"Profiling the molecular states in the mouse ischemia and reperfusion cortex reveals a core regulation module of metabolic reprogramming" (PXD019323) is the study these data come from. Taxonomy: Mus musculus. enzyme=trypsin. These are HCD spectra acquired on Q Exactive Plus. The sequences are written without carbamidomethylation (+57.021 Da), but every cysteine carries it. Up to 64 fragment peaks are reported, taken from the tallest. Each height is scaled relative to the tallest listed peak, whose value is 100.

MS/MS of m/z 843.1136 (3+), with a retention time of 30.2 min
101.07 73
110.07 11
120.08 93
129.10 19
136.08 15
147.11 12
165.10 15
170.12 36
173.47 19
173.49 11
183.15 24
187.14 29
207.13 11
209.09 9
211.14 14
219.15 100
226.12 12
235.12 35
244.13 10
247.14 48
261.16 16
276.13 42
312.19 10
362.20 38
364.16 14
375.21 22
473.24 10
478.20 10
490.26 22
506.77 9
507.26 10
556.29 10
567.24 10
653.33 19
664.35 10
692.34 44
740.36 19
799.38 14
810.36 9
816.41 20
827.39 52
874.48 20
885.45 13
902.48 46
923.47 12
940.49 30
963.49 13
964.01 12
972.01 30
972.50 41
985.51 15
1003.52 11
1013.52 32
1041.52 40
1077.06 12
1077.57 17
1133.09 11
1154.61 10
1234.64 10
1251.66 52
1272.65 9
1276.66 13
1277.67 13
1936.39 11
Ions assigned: 147.11 is y(1), 261.16 is y(2), 362.20 is y(3), 490.26 is y(4), 653.33 is y(5), 740.36 is y(6), 827.39 is y(7), 940.49 is y(8), 1041.52 is y(9), 1154.61 is y(10), 1251.66 is y(11), 923.47 is y(15)++, 972.01 is y(16)++, 1077.06 is y(18)++, 247.14 is b(2), 375.21 is b(3), 1276.66 is b(10), 129.10 is y(1)-H2O, 244.13 is y(2)-NH3, 473.24 is y(4)-NH3, 810.36 is y(7)-NH3, 1234.64 is y(11)-NH3, 963.49 is y(16)-NH3++, 219.15 is a(2), 183.15 is int PL-CO, 207.13 is int PH-CO, 211.14 is int PL, 226.12 is int QP, 235.12 is int PH, 276.13 is int FQ, 312.19 is int K(hib)P, 364.16 is int PHE, 478.20 is int PHEN, 692.34 is int PHENK(hib), 101.07 is Q immonium, 110.07 is H immonium, 120.08 is F immonium, 136.08 is Y immonium, 1277.67 is b(10) isotope
Candidate: VFQPLPHENK(hib)PLTLSSYQTNK
ID confidence: very likely, 90%
Could also be: none
Molecular formula: C115H179N29O35 | Share of listed intensity explained: 70% | Bonds covered: 15 of 20 | From protein: Cystatin-B (Cstb, Q62426) | Species: Mus musculus